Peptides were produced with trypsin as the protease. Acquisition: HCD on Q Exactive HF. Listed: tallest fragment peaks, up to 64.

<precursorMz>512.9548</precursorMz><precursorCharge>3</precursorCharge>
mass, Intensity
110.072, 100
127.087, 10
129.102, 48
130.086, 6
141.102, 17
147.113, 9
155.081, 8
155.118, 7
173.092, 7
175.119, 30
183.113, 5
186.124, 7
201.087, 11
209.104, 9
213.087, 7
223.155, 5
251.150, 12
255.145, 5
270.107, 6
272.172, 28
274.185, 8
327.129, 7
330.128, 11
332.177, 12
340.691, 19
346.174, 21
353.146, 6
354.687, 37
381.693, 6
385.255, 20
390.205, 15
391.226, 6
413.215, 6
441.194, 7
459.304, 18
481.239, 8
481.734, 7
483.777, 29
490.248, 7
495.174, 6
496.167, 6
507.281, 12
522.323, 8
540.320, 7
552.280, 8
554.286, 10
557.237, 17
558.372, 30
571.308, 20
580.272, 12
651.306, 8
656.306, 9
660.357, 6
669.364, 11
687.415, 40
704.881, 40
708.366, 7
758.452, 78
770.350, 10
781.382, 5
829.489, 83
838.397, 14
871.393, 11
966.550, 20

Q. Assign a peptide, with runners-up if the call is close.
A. KAEELHAAEVK[Carbamidomethyl]VR
Confidence in the match: 0.90
Alternative assignments: -

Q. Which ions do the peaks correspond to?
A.
- 110.07: immonium H
- 173.09: int(AE-CO)
- 175.12: y_1+
- 183.11: b_2-NH3+
- 201.09: int(AE)
- 209.10: int(HA)
- 223.16: int(LH-CO)
- 251.15: int(LH)
- 274.19: y_2+
- 330.13: int(AEE)
- 346.17: b_6-NH3++
- 354.69: b_6++
- 381.69: b_7-NH3++
- 390.21: b_7++
- 441.19: b_4-NH3+
- 459.30: y_3+
- 481.24: b_9-H2O++
- 481.73: b_9-NH3++
- 483.78: y_8++
- 490.25: b_9++
- 507.28: parent-NH3+++
- 540.32: y_9++
- 554.29: b_5-NH3+
- 558.37: y_4+
- 571.31: b_5+
- 660.36: y_11-H2O++
- 669.36: y_11++
- 687.42: y_5+
- 704.88: y_12++
- 708.37: b_6+
- 758.45: y_6+
- 829.49: y_7+
- 966.55: y_8+

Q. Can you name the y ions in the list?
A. y1, y2, y3, y4, y5, y6, y7, y8, y9, y11 and y12.

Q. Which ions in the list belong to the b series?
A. b5, b6, b7 and b9.